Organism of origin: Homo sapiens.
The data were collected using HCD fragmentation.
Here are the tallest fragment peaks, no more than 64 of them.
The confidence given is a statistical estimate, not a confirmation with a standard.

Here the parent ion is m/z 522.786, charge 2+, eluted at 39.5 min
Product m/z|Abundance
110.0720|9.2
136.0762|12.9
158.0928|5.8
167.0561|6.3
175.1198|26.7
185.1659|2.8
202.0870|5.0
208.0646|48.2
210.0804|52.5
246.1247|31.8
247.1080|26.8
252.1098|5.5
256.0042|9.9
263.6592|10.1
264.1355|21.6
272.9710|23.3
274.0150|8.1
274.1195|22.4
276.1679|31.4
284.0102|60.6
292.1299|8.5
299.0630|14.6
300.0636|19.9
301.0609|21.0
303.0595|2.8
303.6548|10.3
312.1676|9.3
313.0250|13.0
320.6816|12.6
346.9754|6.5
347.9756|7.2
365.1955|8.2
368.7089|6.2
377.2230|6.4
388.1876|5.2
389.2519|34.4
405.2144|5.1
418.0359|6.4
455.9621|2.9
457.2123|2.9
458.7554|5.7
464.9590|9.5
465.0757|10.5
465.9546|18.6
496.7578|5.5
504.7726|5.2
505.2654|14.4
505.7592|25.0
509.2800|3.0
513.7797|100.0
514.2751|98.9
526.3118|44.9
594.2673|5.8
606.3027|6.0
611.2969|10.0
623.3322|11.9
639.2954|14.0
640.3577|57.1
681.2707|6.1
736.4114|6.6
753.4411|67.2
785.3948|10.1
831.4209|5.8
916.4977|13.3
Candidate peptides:
#1 QYLNHITR	very high
Formula: C46H73N15O13; Share of listed intensity explained: 56%; Bonds covered: 7 of 7; Species: Homo sapiens; Measured neutral mass: 1043.557 Da
Fragment ions: 110.0720 [H immonium], 136.0762 [Y immonium], 158.0928 [y1-NH3], 175.1198 [y1], 252.1098 [internal-NH], 263.6592 [y4(2+)], 264.1355 [a2], 274.1195 [b2-H2O], 276.1679 [y2], 292.1299 [b2], 312.1676 [y5-NH3(2+)], 320.6816 [y5(2+)], 365.1955 [internal-LNH], 368.7089 [y6-NH3(2+)], 377.2230 [y6(2+)], 388.1876 [b3-NH3], 389.2519 [y3], 405.2144 [b3], 458.7554 [y7(2+)], 509.2800 [y4-NH3], 513.7797 [precursor-H2O(2+)], 514.2751 [precursor-NH3(2+)], 526.3118 [y4], 623.3322 [y5-NH3], 639.2954 [b5-NH3], 640.3577 [y5], 736.4114 [y6-NH3], 753.4411 [y6], 916.4977 [y7]